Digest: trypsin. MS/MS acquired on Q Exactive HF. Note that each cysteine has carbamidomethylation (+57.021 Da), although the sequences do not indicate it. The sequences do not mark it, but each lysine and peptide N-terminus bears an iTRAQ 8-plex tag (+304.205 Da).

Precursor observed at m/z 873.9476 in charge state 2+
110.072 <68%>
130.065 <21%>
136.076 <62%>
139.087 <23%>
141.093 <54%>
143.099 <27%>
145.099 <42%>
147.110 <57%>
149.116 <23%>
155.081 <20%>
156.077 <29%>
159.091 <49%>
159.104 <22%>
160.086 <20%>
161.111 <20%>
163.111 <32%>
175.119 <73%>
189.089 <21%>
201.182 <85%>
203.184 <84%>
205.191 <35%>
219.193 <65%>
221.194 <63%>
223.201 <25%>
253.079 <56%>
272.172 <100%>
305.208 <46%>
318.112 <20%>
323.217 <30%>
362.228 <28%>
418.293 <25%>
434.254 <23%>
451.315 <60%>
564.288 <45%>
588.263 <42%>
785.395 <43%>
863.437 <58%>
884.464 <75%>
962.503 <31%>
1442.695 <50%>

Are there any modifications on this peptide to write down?
No modification to report.

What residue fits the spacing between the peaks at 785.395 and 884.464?
The spacing of 99.069 matches valine (V), whose residue mass is 99.068.

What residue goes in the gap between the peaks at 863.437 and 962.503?
Gap: 99.066 | Match: valine (V) | Residue mass: 99.068

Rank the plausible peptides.
1. GSDALDVPWTEPR | confident, 99%

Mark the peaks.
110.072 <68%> ?
130.065 <21%> ?
136.076 <62%> ?
139.087 <23%> ?
141.093 <54%> ?
143.099 <27%> ?
145.099 <42%> ?
147.110 <57%> ?
149.116 <23%> ?
155.081 <20%> ?
156.077 <29%> ?
159.091 <49%> imm W
159.104 <22%> ?
160.086 <20%> ?
161.111 <20%> ?
163.111 <32%> ?
175.119 <73%> y1
189.089 <21%> ?
201.182 <85%> ?
203.184 <84%> ?
205.191 <35%> ?
219.193 <65%> ?
221.194 <63%> ?
223.201 <25%> ?
253.079 <56%> ?
272.172 <100%> y2
305.208 <46%> ?
318.112 <20%> ?
323.217 <30%> ?
362.228 <28%> b1
418.293 <25%> ?
434.254 <23%> ?
451.315 <60%> ?
564.288 <45%> b3
588.263 <42%> ?
785.395 <43%> y6
863.437 <58%> b6
884.464 <75%> y7
962.503 <31%> b7
1442.695 <50%> ?

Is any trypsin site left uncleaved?
No, none.

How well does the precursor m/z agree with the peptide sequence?
Error -4.8 ppm vs. calculated m/z 873.9518.

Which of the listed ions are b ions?
b1, b3, b6 and b7.

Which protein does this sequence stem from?
Peptidase M60 domain-containing protein (C7M84_015210, A0A423SR80), residues 110 to 122; the same sequence is also encoded elsewhere (other genes: 1).